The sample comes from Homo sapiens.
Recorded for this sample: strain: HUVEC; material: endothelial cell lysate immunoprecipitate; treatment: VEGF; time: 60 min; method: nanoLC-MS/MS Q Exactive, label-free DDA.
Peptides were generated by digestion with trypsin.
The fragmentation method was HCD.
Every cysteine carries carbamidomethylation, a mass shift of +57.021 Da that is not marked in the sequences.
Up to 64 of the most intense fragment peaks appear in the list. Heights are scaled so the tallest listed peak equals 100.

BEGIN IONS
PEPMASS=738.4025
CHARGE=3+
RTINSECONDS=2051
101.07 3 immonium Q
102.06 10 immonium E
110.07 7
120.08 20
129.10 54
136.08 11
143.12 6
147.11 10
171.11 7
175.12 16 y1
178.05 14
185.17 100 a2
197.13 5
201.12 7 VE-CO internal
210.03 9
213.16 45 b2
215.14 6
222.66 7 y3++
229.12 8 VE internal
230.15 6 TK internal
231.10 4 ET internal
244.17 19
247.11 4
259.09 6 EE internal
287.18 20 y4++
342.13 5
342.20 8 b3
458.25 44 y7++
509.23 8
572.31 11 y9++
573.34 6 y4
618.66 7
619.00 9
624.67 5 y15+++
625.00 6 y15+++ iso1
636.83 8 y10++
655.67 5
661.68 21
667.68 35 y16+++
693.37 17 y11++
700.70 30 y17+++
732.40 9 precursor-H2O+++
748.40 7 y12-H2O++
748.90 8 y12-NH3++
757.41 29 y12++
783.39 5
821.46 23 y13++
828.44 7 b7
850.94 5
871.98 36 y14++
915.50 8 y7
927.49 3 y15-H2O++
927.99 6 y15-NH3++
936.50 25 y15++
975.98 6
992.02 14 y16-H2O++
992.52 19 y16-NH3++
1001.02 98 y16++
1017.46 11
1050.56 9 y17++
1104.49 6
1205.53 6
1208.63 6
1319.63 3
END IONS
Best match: LVEETKQLELDLNDERLR [very high]
Mods: none
Error: +7.1 ppm
Share of listed intensity explained: 72%
Neutral mass: 2212.186 Da